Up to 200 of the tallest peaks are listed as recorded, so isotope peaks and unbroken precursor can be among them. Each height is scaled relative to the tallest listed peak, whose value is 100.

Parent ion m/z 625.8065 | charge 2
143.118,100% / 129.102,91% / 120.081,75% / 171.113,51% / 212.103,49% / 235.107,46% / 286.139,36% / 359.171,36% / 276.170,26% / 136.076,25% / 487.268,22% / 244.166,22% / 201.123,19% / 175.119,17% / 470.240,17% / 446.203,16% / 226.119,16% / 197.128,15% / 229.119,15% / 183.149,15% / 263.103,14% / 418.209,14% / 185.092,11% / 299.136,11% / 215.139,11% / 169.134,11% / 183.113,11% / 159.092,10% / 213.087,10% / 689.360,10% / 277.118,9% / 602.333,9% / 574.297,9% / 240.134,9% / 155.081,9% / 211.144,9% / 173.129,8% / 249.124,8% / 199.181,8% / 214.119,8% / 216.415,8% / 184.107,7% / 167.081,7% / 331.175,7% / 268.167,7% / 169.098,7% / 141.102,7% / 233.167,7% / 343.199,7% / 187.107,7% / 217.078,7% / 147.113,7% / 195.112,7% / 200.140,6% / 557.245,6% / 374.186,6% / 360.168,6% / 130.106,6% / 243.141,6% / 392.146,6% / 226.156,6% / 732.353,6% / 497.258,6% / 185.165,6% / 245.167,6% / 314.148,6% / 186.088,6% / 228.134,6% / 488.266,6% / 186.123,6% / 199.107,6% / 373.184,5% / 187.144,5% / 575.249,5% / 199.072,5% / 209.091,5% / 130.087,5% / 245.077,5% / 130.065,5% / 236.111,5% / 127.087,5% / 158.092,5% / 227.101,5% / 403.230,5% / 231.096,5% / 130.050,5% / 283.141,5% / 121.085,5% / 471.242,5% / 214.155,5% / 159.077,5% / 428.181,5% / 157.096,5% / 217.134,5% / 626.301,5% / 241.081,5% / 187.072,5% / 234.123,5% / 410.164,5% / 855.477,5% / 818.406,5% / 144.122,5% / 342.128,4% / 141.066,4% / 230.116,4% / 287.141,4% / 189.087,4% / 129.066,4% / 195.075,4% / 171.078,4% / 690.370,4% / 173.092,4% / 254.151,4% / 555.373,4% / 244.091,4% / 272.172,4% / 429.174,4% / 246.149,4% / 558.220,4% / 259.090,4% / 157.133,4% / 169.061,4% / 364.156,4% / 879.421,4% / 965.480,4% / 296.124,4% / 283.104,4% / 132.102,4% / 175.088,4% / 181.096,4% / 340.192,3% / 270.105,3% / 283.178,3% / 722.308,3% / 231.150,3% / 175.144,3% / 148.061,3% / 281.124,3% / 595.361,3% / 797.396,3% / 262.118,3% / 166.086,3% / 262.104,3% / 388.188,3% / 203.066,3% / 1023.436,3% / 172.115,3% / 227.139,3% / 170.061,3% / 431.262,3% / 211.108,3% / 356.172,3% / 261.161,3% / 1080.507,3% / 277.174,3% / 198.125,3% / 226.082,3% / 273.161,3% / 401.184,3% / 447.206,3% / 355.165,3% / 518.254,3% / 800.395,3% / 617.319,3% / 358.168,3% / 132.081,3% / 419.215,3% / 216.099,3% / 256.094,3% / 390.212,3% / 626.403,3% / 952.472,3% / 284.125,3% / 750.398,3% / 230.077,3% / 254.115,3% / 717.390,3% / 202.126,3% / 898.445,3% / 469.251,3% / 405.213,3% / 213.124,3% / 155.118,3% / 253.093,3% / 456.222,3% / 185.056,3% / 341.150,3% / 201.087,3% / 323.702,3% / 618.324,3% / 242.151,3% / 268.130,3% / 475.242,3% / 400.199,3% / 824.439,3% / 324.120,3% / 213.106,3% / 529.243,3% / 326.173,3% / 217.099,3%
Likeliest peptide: GLDFESPNFKP
Estimated probability: 85%
Modified residues: none; Precursor mass error: +0.4 ppm; Matched intensity: 29%; Backbone bonds with an ion: 6 of 10; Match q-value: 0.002; Precursor neutral mass: 1249.598 Da; Cleavage: one end was not made by the enzyme
Marked peaks: y2 (244.17), y5 (602.33), y6 (689.36), y7 (818.41), y8 (965.48), y9 (1080.51), b2 (171.11), b3 (286.14), y2-H2O (226.16), y2-NH3 (227.14), y4-H2O (487.27), y7-H2O (800.40), b3-H2O (268.13), a2 (143.12), internal SPN-H2O (281.12), internal SPN (299.14), internal PNF (359.17), internal NFK (390.21), internal DFE (392.15), internal ESPN (428.18), internal SPNF (446.20), immonium F (120.08), immonium F 13C (121.09), a2 13C (144.12), b2 13C (172.12), y2 13C (245.17), b3 13C (287.14), internal SPNF 13C (447.21), y6 13C (690.37)

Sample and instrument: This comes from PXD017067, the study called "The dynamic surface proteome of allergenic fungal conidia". Sample conditions: organism: Alternaria alternata; material: resting conidia. Digestion of the proteins employed trypsin. Source instrument: Q Exactive.